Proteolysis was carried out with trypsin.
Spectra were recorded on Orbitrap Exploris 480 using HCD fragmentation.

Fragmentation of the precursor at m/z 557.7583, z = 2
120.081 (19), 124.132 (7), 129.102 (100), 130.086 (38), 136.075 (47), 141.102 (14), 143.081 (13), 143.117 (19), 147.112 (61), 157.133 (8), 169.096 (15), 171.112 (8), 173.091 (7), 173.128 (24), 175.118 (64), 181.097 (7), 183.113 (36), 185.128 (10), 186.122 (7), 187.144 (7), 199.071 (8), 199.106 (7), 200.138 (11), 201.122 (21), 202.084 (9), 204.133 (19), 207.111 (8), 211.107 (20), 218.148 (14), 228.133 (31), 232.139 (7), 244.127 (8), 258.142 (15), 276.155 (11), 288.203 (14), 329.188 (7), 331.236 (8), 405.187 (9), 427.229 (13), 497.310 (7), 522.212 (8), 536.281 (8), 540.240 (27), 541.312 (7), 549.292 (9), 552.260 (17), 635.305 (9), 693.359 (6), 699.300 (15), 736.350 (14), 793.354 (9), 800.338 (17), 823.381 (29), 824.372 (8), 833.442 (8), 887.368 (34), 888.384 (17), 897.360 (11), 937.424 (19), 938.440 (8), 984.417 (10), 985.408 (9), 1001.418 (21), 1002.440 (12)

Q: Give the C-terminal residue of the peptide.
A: Lysine, K.

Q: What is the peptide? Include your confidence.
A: LNSTM(ox)FEEK
Estimated confidence: 0.99

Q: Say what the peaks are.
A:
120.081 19 Imm-F
124.132 7 ?
129.102 100 y1-H2O
130.086 38 y1-NH3
136.075 47 ?
141.102 14 ?
143.081 13 ?
143.117 19 ?
147.112 61 y1
157.133 8 ?
169.096 15 ?
171.112 8 ?
173.091 7 ?
173.128 24 ?
175.118 64 ?
181.097 7 ?
183.113 36 ?
185.128 10 ?
186.122 7 ?
187.144 7 ?
199.071 8 ?
199.106 7 ?
200.138 11 a2
201.122 21 ?
202.084 9 ?
204.133 19 ?
207.111 8 ?
211.107 20 b2-NH3
218.148 14 ?
228.133 31 b2
232.139 7 ?
244.127 8 ?
258.142 15 y2-H2O
276.155 11 y2
288.203 14 ?
329.188 7 ?
331.236 8 ?
405.187 9 ?
427.229 13 ?
497.310 7 ?
522.212 8 ?
536.281 8 ?
540.240 27 ?
541.312 7 ?
549.292 9 ?
552.260 17 y4
635.305 9 ?
693.359 6 ?
699.300 15 y5
736.350 14 y6-CH4SO
793.354 9 ?
800.338 17 y6
823.381 29 y7-CH4SO
824.372 8 ?
833.442 8 ?
887.368 34 y7
888.384 17 ?
897.360 11 ?
937.424 19 y8-CH4SO
938.440 8 ?
984.417 10 y8-NH3
985.408 9 ?
1001.418 21 y8
1002.440 12 ?

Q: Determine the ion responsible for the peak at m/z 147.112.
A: m/z 147.112, ion y1, the last residue (K), charge 1+.

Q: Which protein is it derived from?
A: K(+) efflux antiporter 1, chloroplastic (KEA1, Q9ZTZ7), residues 160 to 168 (other genes whose proteins hold it: 6).